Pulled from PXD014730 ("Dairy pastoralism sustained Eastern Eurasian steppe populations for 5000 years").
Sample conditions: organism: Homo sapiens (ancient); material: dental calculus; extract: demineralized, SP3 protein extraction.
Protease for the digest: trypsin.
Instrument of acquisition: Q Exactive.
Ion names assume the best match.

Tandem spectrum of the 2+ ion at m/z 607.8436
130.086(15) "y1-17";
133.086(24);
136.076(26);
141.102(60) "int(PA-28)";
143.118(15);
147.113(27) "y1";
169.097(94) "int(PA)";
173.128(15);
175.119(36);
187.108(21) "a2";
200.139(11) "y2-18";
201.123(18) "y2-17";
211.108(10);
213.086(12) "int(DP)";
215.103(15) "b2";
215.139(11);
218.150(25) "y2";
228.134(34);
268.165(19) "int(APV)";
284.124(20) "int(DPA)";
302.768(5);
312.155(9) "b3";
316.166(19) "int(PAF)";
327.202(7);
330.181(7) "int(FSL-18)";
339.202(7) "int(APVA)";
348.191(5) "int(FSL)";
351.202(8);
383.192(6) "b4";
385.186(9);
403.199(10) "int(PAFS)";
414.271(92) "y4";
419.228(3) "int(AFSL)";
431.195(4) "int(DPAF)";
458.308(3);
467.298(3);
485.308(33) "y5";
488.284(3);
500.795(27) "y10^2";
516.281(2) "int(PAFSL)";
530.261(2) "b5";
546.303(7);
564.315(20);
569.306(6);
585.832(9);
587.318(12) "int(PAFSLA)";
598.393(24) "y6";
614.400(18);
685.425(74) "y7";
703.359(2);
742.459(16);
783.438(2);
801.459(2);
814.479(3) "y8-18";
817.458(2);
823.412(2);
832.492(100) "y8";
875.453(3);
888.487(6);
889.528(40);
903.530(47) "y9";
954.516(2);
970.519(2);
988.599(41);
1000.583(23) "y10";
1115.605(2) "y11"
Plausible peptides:
* VDPAFSLAPVAK [confident]
Bonds covered: 10 of 11
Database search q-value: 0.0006
Order taken from the database: P9-V10